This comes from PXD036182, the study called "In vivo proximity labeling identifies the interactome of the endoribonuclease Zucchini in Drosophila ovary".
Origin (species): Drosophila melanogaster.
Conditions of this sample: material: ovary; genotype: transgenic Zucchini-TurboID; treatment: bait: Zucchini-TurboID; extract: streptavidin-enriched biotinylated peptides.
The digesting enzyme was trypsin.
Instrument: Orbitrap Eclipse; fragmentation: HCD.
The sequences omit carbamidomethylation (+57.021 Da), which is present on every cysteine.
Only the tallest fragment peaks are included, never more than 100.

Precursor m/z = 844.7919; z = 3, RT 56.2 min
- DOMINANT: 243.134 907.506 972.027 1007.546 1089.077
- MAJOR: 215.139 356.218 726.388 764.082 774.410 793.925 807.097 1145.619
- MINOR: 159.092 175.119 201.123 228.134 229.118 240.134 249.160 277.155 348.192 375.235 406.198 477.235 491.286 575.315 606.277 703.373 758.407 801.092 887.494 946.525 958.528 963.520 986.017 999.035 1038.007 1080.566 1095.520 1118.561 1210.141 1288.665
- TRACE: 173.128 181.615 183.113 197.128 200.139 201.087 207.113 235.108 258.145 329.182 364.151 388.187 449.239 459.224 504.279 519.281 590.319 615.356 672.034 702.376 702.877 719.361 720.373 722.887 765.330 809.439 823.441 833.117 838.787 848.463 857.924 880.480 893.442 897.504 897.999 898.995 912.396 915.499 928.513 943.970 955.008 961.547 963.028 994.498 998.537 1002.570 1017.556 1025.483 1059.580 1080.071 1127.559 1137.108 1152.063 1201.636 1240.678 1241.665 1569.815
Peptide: IELYAEKVAARGLCAIAQAESLR (near certain, 99%)
Formula: C110H186N32O34S
Theoretical neutral mass: 2531.3530 Da
Error: +0.3 ppm
Backbone bonds with an ion: 19 of 22
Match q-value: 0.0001
Neutral mass: 2531.354 Da
Order not shown by the fragments: K7-V8, G12-L13, S21-L22
Peak identities: 173.128 = internal-SL-CO, 175.119 = y1, 183.113 = internal-SL-H2O, 201.087 = internal-AE, 201.123 = internal-SL, 207.113 = internal-YA-CO, 215.139 = a2, 235.108 = internal-YA, 240.134 = internal-EK-H2O, 243.134 = b2, 249.160 = internal-LY-CO, 258.145 = internal-EK, 277.155 = internal-LY, 329.182 = internal-AEK, 348.192 = internal-LYA, 356.218 = b3, 364.151 = internal-YAE, 375.235 = y3, 388.187 = internal-ELY-H2O, 406.198 = internal-ELY, 477.235 = internal-ELYA, 491.286 = a4, 504.279 = y4, 519.281 = b4, 575.315 = y5, 590.319 = b5, 703.373 = y6, 719.361 = b6, 722.887 = y13^2+, 726.388 = y20^3+, 758.407 = y14^2+, 764.082 = y21^3+, 774.410 = y7, 793.925 = y15^2+, 807.097 = y22^3+, 823.441 = b15^2+, 838.787 = prec-H2O^3+, 887.494 = y8, 898.995 = y17-NH3^2+, 907.506 = y17^2+, 915.499 = b17^2+, 928.513 = b8-H2O, 946.525 = b8, 958.528 = y9, 963.028 = y18-H2O^2+, 963.520 = y18-NH3^2+, 972.027 = y18^2+, 998.537 = y19-H2O^2+, 999.035 = y19-NH3^2+, 1007.546 = y19^2+, 1017.556 = b9, 1080.071 = y20-H2O^2+, 1080.566 = y20-NH3^2+, 1089.077 = y20^2+, 1118.561 = y10, 1137.108 = y21-NH3^2+, 1145.619 = y21^2+, 1201.636 = y22-NH3^2+, 1210.141 = y22^2+, 1288.665 = y12, 1569.815 = y15-NH3